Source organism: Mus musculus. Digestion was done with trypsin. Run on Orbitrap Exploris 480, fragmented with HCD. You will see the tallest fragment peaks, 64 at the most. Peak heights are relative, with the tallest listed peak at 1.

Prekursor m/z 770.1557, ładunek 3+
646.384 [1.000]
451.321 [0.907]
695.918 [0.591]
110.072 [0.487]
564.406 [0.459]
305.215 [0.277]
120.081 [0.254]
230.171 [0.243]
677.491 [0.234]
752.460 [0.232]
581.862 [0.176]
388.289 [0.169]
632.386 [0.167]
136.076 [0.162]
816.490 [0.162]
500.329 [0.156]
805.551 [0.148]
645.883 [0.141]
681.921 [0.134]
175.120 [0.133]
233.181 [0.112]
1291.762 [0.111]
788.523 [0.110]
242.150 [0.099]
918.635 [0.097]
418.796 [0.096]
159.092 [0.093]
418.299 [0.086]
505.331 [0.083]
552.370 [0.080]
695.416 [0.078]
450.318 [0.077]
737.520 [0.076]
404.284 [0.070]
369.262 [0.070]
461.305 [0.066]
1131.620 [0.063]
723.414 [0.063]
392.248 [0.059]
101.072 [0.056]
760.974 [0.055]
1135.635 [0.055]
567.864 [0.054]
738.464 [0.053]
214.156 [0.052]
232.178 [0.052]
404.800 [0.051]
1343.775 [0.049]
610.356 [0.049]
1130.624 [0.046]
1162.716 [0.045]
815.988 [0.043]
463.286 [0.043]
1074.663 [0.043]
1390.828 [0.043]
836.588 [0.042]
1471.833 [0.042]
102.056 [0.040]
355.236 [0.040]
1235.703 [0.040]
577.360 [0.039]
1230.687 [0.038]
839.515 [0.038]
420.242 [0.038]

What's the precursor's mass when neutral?
2307.445 Da, calculated as (m/z − 1.00728) × 3.

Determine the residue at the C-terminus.
Lysine [K].

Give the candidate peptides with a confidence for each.
(tmtpro)-K(tmtpro)VYYEVIQLIK(tmtpro) 99%

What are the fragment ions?
y1 +K(tmtpro) = 451.321 | y2 +I = 564.406 | y3 +L = 677.491 | y4 +Q = 805.551 | y5 +I = 918.635 | b1 +(tmtpro)-K(tmtpro) = 737.520 | b1++ = 369.262 | b2 +V = 836.588 | b2++ = 418.796 | b3++ +Y = 500.329 | b4 +Y = 1162.716 | b4++ = 581.862 | b5 +E = 1291.762 | b5++ = 646.384 | b6 +V = 1390.828 | b6++ = 695.918 | b7++ +I = 752.460 | b8++ +Q = 816.490 | y4-NH3 = 788.523 | internal IQ-CO = 214.156 | internal IQ = 242.150 | internal IQL = 355.236 | imm Q = 101.072 | imm E = 102.056 | imm Y = 136.076 | whole tag = 305.215